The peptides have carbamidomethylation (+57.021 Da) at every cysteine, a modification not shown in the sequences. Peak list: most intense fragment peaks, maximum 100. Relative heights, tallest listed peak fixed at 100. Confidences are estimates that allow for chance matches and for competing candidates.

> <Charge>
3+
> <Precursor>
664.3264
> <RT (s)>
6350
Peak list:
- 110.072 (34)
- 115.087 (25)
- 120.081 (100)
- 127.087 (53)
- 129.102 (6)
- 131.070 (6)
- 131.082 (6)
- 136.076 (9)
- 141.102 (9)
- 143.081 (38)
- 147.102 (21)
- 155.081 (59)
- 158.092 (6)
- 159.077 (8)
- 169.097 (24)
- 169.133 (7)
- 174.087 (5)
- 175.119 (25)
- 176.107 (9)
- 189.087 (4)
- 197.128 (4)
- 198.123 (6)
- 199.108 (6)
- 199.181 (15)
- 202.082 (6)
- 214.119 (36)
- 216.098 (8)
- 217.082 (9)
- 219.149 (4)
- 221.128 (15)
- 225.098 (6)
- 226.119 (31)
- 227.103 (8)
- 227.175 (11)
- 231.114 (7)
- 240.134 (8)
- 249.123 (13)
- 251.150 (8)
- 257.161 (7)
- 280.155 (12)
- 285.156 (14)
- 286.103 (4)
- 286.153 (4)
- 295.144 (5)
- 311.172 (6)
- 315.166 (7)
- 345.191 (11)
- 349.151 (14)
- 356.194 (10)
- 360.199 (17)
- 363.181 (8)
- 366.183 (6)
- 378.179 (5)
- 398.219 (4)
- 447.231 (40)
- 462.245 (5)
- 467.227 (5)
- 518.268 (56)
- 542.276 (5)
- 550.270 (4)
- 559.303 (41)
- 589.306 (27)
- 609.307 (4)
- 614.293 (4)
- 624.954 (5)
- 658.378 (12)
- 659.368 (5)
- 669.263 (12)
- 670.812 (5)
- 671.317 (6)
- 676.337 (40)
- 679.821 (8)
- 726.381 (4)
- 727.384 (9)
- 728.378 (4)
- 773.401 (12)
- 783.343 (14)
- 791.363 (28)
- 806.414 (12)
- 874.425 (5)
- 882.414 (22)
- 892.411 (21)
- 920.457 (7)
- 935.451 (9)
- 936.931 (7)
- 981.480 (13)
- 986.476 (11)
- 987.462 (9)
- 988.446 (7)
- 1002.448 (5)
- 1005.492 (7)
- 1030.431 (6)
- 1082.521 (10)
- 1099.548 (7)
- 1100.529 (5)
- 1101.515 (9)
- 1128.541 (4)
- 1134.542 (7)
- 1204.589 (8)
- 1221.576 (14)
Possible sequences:
* GPAFFLHSELTDSAASGQR (0.99)
Calculated monoisotopic mass: 1989.9545 Da
Error: +1.5 ppm
Backbone bonds with an ion: 14 of 18
Taxon: Chlamydomonas reinhardtii
Residues whose order the peaks leave open: G1-P2, F4-L6, G17-Q18
Matched peaks: imm. H 110.072, int(AA-28) 115.087, imm. F 120.081, a2 127.087, int(SA-28) 131.082, int(PA-28) 141.102, int(AA) 143.081, b2 155.081, y1-17 158.092, int(SA) 159.077, int(PA) 169.097, y1 175.119, int(SE-28) 189.087, a3 198.123, int(ASG) 216.098, int(SE) 217.082, int(HS) 225.098, b3 226.119, int(LH) 251.150, y2-17 286.153, int(FF) 295.144, y3 360.199, int(AFF) 366.183, int(FLH) 398.219, y4 447.231, int(LHSE) 467.227, y5 518.268, y6 589.306, y13-18^2+ 670.812, y13-18^2+ iso1 671.317, y7 676.337, y13^2+ 679.821, y8 791.363, y16-18^2+ 874.425, y9 892.411, b9 986.476, y10 1005.492, b10 1099.548, y11 1134.542, y12 1221.576

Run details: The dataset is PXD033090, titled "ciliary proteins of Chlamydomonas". Source organism: Chlamydomonas reinhardtii. The sample: strain: 21gr (CC-1690, mt+); genotype: wild type; material: cilia. The protein sample was treated with trypsin for digestion. Fragment spectra were generated by HCD and measured on Q Exactive HF.